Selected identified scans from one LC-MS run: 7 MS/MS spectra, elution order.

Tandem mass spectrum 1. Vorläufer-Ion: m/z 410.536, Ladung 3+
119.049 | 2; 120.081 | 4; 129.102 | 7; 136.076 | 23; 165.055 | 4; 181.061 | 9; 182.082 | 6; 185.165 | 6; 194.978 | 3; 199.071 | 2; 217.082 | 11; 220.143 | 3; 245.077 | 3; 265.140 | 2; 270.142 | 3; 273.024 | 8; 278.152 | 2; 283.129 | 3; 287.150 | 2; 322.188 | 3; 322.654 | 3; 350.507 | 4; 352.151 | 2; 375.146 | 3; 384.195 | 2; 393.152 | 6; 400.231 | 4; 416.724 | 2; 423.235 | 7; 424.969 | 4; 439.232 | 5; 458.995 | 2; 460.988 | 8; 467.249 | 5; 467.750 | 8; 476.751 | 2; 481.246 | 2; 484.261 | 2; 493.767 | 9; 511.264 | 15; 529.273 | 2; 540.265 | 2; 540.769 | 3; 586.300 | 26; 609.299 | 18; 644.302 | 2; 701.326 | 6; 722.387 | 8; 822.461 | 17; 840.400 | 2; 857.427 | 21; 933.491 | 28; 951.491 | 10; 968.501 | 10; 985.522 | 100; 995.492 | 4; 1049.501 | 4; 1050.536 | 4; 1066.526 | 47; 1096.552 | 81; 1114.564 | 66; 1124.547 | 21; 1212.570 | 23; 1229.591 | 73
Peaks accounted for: 120.081 -> immonium F, 136.076 -> immonium Y, 182.082 -> y1, 217.082 -> a2, 245.077 -> b2, 265.140 -> b4++, 283.129 -> y2, 322.654 -> b5++, 400.231 -> int KRD, 439.232 -> y3, 484.261 -> y7-H2O++, 511.264 -> b4-H2O, 529.273 -> b4, 586.300 -> y4, 644.302 -> b5, 701.326 -> y5, 840.400 -> y6-NH3, 857.427 -> y6, 968.501 -> y7-NH3, 985.522 -> y7, 1096.552 -> y8-H2O, 1114.564 -> y8, 1229.591 -> precursor
Peptide call: DEKRDFRTY 99%
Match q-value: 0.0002
Source protein: Serine/threonine-protein kinase PLK1 (PLK1, P53350)
Neutral mass: 1228.586 Da

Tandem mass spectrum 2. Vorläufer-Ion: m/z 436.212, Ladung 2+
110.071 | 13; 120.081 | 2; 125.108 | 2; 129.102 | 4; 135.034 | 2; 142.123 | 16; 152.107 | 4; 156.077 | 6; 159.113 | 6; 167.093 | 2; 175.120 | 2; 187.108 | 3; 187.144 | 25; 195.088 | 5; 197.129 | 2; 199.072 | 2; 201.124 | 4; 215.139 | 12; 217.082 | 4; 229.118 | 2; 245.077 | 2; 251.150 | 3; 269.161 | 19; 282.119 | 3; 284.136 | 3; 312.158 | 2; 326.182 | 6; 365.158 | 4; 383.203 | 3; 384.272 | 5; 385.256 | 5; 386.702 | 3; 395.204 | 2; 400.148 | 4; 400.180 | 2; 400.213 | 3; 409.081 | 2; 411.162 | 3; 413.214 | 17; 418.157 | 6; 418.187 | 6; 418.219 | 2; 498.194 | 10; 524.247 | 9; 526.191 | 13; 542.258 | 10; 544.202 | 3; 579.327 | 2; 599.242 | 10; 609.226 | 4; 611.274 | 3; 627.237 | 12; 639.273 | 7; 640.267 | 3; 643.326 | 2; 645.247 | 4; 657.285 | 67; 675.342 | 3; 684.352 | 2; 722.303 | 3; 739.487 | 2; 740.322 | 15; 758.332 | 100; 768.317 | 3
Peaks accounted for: 110.071 -> immonium H, 167.093 -> int GH-CO, 187.144 -> a2, 195.088 -> int GH, 197.129 -> b2-H2O, 199.072 -> int TD-H2O, 215.139 -> b2, 217.082 -> int TD, 245.077 -> int DE, 251.150 -> y2-H2O, 269.161 -> y2, 282.119 -> int SGH, 312.158 -> b3-H2O, 326.182 -> y3, 395.204 -> y4-H2O, 411.162 -> int ESGH, 413.214 -> y4, 524.247 -> y5-H2O, 542.258 -> y5, 639.273 -> y6-H2O, 657.285 -> y6, 740.322 -> b7, 758.332 -> y7
Peptide call: ITDESGHL 99%
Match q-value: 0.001
Source protein: YLP motif-containing protein 1 (YLPM1, P49750)
Neutral mass: 870.409 Da

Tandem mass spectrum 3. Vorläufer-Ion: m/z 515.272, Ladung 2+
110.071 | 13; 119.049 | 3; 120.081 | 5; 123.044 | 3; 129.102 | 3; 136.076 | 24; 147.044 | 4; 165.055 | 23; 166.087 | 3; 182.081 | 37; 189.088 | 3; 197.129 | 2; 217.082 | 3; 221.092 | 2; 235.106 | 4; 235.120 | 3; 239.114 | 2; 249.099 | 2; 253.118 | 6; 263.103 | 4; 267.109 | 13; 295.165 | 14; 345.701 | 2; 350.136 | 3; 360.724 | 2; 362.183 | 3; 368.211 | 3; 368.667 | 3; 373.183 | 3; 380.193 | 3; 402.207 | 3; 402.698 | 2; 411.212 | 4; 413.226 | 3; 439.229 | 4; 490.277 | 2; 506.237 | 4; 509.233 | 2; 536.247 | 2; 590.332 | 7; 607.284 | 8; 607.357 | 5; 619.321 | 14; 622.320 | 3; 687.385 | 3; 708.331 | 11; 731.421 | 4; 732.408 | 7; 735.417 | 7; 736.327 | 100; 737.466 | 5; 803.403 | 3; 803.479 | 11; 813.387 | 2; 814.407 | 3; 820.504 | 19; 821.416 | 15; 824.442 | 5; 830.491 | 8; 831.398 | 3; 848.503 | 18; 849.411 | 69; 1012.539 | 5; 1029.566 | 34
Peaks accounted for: 110.071 -> immonium H, 120.081 -> immonium F, 166.087 -> y1, 239.114 -> a2, 249.099 -> b2-H2O, 263.103 -> y2-NH3, 267.109 -> b2, 362.183 -> b3-H2O, 380.193 -> b3, 509.233 -> b4, 622.320 -> b5, 732.408 -> b6-H2O
Peptide call: HEIEIKNF 90%
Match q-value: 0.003
Source protein: Fanconi anemia group J protein (BRIP1, Q9BX63)
Neutral mass: 1028.529 Da
Likely co-fragmented peptide: SERYAELY (2+, m/z 515.75): 182.081 -> y1, 217.082 -> b2, 295.165 -> y2, 373.183 -> b3, 536.247 -> b4, 607.284 -> b5, 736.327 -> b6, 814.407 -> y6, 849.411 -> b7

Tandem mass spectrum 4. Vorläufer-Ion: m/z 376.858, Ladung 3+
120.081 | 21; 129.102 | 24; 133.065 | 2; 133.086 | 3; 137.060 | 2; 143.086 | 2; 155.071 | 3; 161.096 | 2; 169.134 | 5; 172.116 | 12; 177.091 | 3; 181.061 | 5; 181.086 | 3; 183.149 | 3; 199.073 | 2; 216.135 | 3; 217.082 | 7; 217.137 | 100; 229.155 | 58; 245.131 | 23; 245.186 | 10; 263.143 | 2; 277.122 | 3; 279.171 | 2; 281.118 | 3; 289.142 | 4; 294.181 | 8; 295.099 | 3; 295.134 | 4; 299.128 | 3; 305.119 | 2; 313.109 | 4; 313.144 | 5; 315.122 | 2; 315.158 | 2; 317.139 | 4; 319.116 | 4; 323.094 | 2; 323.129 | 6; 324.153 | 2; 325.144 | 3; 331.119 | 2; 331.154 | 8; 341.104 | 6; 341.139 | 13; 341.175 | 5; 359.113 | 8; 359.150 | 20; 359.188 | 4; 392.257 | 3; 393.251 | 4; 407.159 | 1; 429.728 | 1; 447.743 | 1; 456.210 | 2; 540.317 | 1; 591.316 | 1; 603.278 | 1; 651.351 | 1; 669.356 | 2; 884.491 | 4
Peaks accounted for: 120.081 -> immonium F, 217.082 -> a2, 294.181 -> y2, 393.251 -> y3, 540.317 -> y4, 651.351 -> y5-H2O, 669.356 -> y5, 884.491 -> y7
Peptide call: DESKEFVKF 90%
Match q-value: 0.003
Source protein: Pericentriolar material 1 protein (PCM1, Q15154)
Neutral mass: 1127.552 Da

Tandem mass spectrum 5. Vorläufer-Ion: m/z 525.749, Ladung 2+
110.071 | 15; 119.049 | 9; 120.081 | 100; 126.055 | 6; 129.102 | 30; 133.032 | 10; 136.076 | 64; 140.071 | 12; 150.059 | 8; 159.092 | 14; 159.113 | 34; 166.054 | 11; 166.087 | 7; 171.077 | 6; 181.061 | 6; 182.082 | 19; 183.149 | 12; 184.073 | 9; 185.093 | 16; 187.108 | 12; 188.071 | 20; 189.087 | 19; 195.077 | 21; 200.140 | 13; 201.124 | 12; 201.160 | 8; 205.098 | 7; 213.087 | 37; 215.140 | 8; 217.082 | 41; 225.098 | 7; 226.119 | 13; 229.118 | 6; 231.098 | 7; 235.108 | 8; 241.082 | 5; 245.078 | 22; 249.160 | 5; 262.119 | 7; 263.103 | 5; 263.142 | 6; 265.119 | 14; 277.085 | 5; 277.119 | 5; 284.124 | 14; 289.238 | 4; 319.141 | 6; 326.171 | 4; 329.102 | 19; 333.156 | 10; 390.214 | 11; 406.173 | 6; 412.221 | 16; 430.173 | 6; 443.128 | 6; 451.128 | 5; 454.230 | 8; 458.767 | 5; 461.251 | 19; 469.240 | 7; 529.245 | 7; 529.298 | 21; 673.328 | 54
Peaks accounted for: 120.081 -> immonium F, 159.092 -> immonium W, 205.098 -> y1, 213.087 -> b2-H2O, 231.098 -> b2, 262.119 -> y2, 284.124 -> int PDA, 390.214 -> y3, 412.221 -> int PDAK, 461.251 -> y4, 469.240 -> int PDAKG, 673.328 -> y6
Peptide call: ETFPDAKGW 99%
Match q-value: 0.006
Source protein: Voltage-gated purine nucleotide uniporter SLC17A9 (SLC17A9, Q9BYT1)
Neutral mass: 1049.483 Da

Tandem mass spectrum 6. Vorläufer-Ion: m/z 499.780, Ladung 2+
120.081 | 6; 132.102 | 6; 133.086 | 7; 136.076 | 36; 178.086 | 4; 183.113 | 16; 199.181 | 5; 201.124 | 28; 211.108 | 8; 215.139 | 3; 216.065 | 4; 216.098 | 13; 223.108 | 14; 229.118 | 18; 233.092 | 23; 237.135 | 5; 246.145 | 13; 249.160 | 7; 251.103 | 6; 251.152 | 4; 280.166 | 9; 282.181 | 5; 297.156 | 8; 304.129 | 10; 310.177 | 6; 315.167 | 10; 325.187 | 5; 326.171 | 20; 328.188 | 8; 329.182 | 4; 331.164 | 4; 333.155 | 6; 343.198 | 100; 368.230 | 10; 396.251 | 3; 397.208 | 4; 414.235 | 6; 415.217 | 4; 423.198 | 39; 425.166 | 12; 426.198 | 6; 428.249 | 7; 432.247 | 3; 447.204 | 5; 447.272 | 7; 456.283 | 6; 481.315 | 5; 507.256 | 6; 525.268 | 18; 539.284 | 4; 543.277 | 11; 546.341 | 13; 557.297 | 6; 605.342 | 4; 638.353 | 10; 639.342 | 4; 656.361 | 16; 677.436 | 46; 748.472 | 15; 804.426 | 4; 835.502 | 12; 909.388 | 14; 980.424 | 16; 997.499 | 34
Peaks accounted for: 132.102 -> y1, 201.124 -> a2, 211.108 -> b2-H2O, 229.118 -> b2, 246.145 -> y2, 297.156 -> int VSQ-H2O, 310.177 -> b3-H2O, 315.167 -> int VSQ, 325.187 -> y3-H2O, 326.171 -> y3-NH3, 328.188 -> b3, 329.182 -> int SQI, 343.198 -> y3, 397.208 -> b4-H2O, 414.235 -> int VVSQ, 415.217 -> b4, 428.249 -> int VSQI, 456.283 -> y4, 525.268 -> b5-H2O, 543.277 -> b5, 638.353 -> b6-H2O, 656.361 -> b6
Peptide call: EVVSQIPNL 99%
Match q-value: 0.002
Source protein: Zinc finger protein 669 (ZNF669, Q96BR6)
Neutral mass: 997.545 Da

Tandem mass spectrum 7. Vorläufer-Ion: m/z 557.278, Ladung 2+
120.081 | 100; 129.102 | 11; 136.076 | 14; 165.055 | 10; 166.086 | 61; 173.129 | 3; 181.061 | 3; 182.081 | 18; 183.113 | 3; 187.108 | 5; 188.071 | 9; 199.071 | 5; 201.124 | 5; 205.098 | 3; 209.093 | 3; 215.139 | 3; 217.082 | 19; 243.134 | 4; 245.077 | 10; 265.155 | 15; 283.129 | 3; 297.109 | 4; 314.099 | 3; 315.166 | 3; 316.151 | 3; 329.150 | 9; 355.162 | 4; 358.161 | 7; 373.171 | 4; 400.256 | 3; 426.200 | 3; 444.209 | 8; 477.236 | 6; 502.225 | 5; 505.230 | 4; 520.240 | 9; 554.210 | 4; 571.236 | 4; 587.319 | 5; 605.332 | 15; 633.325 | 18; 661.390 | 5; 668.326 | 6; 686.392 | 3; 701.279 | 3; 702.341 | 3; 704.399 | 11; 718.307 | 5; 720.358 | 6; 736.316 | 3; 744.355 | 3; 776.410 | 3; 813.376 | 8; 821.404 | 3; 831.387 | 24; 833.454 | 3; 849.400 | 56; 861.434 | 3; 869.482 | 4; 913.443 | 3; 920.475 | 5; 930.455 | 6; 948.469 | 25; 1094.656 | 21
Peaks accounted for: 120.081 -> immonium F, 166.086 -> y1, 173.129 -> int LS-CO, 183.113 -> int LS-H2O, 201.124 -> int LS, 217.082 -> a2, 245.077 -> b2, 265.155 -> y2, 316.151 -> int SEV, 355.162 -> b3-H2O, 373.171 -> b3, 477.236 -> int FLSE, 502.225 -> b4-H2O, 520.240 -> b4, 605.332 -> a5, 633.325 -> b5, 702.341 -> b6-H2O, 720.358 -> b6, 821.404 -> a7, 831.387 -> b7-H2O, 849.400 -> b7, 869.482 -> y7, 920.475 -> a8, 930.455 -> b8-H2O, 948.469 -> b8
Peptide call: DEKFLSEVF 99%
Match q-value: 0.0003
Source protein: Serine/threonine-protein phosphatase 4 regulatory subunit 3B (PPP4R3B, Q5MIZ7)
Neutral mass: 1112.541 Da

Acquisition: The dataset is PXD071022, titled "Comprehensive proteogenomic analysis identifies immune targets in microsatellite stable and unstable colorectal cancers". The sample is from Homo sapiens. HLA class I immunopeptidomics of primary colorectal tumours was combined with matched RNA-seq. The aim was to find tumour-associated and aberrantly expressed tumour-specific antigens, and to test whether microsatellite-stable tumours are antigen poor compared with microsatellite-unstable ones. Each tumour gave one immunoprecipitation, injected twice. Frozen tumour tissue was homogenised and lysed in CHAPS. MHC I complexes were immunoprecipitated with W6/32, eluted with acid and peptides desalted on C18 stage tips. Runs used a nanoLC Aurora 25 cm C18 column with a 106 min gradient on an Orbitrap Ascend in DDA mode. The sample: material: primary tumor tissue (large intestine); clinical group: colorectal adenocarcinoma; extract: HLA class I peptides (W6/32 immunoprecipitation). The spectra come from peptides that were not subjected to protease digestion. Spectra were acquired on Orbitrap Ascend.